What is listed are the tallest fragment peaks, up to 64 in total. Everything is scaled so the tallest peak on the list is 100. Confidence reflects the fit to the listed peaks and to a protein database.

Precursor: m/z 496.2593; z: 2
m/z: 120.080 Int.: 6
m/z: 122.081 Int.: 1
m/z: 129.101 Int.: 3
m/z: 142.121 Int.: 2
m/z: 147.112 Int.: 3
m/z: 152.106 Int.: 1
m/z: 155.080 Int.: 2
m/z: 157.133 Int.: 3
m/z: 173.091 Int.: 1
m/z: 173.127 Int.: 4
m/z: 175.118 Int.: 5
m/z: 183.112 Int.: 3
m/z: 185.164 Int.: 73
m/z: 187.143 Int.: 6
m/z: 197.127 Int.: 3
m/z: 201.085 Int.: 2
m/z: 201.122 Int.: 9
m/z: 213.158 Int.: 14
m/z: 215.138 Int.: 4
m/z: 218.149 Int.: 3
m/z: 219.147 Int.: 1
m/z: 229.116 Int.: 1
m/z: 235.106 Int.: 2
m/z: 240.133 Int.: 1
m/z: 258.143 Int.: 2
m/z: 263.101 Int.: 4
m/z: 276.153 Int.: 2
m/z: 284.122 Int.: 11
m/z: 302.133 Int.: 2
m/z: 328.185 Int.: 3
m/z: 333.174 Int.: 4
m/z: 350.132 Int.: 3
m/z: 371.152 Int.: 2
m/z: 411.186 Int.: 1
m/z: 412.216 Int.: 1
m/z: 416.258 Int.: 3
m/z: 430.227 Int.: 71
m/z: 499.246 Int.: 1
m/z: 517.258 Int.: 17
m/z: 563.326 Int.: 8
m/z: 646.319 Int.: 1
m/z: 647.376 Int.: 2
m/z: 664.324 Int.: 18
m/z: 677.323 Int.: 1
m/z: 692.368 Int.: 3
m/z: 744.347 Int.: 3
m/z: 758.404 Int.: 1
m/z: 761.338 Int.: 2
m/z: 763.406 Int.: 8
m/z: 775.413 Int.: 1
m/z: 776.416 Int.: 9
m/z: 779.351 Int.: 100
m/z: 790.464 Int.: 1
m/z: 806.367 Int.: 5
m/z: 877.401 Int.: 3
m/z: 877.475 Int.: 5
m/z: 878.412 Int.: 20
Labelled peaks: 147.112 [y_1] | 276.153 [y_2] | 333.174 [y_3] | 430.227 [y_4] | 517.258 [y_5] | 664.324 [y_6] | 779.351 [y_7] | 878.412 [y_8] | 213.158 [b_2] | 328.185 [b_3] | 129.101 [y_1-H2O] | 258.143 [y_2-H2O] | 412.216 [y_4-H2O] | 499.246 [y_5-H2O] | 646.319 [y_6-H2O] | 761.338 [y_7-H2O] | 185.164 [a_2] | 155.080 [int PG] | 235.106 [int FS] | 263.101 [int DF] | 284.122 [int PGE] | 350.132 [int DFS] | 371.152 [int SPGE] | 120.080 [F immonium]
Leading candidate: LVDFSPGEK (99%)
Modifications: none; Calculated monoisotopic mass: 990.5022 Da; Precursor error: +1.8 ppm; Cleavages seen: 8 of 8; Observed mass: 990.504 Da

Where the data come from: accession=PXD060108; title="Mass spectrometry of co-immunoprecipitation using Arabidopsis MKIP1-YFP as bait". The sample analysed here came from Arabidopsis thaliana. Sample conditions: strain: Col-0; extract: anti-YFP co-immunoprecipitate. Digestion was done with trypsin. Note that the instrument was Q Exactive. Charge deconvolution was applied to those fragments whose charge was readable.